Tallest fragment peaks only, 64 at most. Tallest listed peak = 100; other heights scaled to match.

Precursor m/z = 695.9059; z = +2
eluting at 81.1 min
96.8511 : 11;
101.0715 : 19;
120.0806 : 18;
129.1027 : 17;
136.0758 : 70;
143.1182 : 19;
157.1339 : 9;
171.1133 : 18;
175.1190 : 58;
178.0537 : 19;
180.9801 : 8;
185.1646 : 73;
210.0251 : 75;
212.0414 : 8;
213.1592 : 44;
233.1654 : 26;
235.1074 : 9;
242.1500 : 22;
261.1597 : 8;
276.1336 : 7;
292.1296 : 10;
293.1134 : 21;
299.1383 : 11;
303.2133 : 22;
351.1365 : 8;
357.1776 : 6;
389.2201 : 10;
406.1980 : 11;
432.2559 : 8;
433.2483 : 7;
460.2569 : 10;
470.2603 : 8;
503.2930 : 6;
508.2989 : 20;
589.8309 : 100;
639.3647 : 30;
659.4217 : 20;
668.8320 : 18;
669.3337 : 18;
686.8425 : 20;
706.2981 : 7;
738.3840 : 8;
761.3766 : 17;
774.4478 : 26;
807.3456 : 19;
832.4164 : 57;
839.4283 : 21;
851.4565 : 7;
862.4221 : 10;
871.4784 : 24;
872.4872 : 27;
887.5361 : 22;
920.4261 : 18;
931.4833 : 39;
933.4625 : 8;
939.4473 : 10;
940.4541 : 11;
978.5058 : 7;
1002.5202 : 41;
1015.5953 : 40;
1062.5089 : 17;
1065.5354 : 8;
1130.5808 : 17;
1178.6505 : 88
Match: IVYGALDKVKER [99%]
Mods: none; Elemental formula: C63H107N17O18; Theoretical neutral mass: 1389.7980 Da; Precursor error: -0.5 ppm; Cleavages seen: 9 of 11; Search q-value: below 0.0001; Protein: Small ribosomal subunit protein uS7 (rpsG, Q9HWD1); Protein positions: 42-53
Marked peaks:
ion	m/z
imm(Y)	136.0758
y1	175.1190
a2	185.1646
b2	213.1592
int. GAL	242.1500
int. YGA	292.1296
int. GALD	357.1776
y3	432.2559
b4	433.2483
y9++	508.2989
y10++	589.8309
y11++	639.3647
y5	659.4217
y6	774.4478
y7	887.5361
y9	1015.5953
y10	1178.6505

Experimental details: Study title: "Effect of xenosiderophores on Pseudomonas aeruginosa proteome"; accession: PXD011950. Organism of origin: Pseudomonas aeruginosa PAO1. Experimental condition: strain: PAO1; material: cell lysate; medium: iron-starvation medium. Digestion of the proteins employed trypsin. For these measurements the instrument was Q Exactive.